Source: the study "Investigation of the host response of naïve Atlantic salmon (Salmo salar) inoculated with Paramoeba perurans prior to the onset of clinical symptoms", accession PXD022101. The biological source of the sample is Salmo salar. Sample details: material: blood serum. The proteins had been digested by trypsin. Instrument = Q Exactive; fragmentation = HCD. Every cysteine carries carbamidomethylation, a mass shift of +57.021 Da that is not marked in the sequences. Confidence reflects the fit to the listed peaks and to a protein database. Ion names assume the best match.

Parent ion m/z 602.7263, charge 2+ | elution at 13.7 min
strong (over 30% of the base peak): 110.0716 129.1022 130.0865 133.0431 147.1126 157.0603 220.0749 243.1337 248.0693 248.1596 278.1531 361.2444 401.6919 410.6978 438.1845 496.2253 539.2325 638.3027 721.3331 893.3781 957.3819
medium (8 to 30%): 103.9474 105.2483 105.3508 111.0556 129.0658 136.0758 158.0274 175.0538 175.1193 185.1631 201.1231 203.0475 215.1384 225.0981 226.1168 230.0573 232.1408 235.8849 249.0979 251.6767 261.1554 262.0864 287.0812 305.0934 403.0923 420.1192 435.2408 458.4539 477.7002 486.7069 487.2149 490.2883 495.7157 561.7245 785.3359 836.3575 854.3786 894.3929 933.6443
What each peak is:
  133.04 a1
  220.07 a2
  539.23 y4
  129.10 y1-H2O
  438.18 y3
  147.11 y1
  248.07 b2
  638.30 y5
  957.38 y8
  130.09 y1-NH3
  278.15 y2
  721.33 y6-CH4SO
  305.09 b3
  785.34 y6
  201.12 int(VT)
  287.08 b3-H2O
  262.09 int(TC)
  230.06 b2-H2O
  420.12 b4
Leading candidate: CSGDM[+15.9949]VTCMK - 0.99
Modifications: oxidation on M5 | Formula: C44H77N13O18S4 | Monoisotopic mass: 1203.4392 Da | Error: -1.0 ppm | Intensity explained: 49% | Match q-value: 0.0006 | Cleavage: one end was not made by the enzyme | Order not shown by the fragments: C1-S2